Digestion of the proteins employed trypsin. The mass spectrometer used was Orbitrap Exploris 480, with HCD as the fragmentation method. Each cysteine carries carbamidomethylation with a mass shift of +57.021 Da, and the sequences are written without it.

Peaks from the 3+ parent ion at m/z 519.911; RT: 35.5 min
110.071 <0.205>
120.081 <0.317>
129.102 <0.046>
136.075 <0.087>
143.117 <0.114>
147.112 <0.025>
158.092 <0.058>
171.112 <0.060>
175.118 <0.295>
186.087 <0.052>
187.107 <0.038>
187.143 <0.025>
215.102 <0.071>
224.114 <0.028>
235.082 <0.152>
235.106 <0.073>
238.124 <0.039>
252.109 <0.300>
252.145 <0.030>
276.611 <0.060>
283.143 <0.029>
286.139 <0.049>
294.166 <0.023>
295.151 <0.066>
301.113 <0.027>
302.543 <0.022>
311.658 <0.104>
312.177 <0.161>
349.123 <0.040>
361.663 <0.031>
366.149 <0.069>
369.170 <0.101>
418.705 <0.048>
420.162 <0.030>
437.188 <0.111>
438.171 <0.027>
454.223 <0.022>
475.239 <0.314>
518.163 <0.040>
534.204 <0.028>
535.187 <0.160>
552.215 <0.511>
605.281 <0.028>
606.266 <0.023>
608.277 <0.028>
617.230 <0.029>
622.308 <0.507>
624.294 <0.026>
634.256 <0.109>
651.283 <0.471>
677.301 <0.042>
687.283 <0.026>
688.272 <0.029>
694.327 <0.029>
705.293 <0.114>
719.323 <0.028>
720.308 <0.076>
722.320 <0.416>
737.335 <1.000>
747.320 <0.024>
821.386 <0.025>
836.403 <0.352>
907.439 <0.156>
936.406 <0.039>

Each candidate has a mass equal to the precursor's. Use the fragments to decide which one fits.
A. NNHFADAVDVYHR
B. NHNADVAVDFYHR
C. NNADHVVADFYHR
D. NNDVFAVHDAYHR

The peptide is NHNADVAVDFYHR (B).

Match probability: 0.99
Marked peaks: 110.071 [H immonium]; 120.081 [F immonium]; 136.075 [Y immonium]; 143.117 [internal VA-CO]; 158.092 [y1-NH3]; 171.112 [internal VA]; 175.118 [y1]; 186.087 [internal NA]; 187.107 [internal DV-CO]; 215.102 [internal DV]; 224.114 [a2]; 235.082 [b2-NH3]; 238.124 [y3^2]; 252.109 [b2]; 276.611 [b5^2]; 286.139 [internal ADV]; 294.166 [y2-H2O]; 295.151 [y2-NH3]; 301.113 [internal NAD]; 311.658 [y4^2]; 312.177 [y2]; 349.123 [b3-NH3]; 361.663 [b7^2]; 366.149 [b3]; 369.170 [y5^2]; 418.705 [y6^2]; 420.162 [b4-NH3]; 437.188 [b4]; 438.171 [internal HNAD]; 454.223 [y7^2]; 475.239 [y3]; 534.204 [b5-H2O]; 535.187 [b5-NH3]; 552.215 [b5]; 605.281 [y4-NH3]; 622.308 [y4]; 634.256 [b6-NH3]; 651.283 [b6]; 694.327 [a7]; 705.293 [b7-NH3]; 719.323 [y5-H2O]; 720.308 [y5-NH3]; 722.320 [b7]; 737.335 [y5]; 821.386 [b8]; 836.403 [y6]; 907.439 [y7]; 936.406 [b9]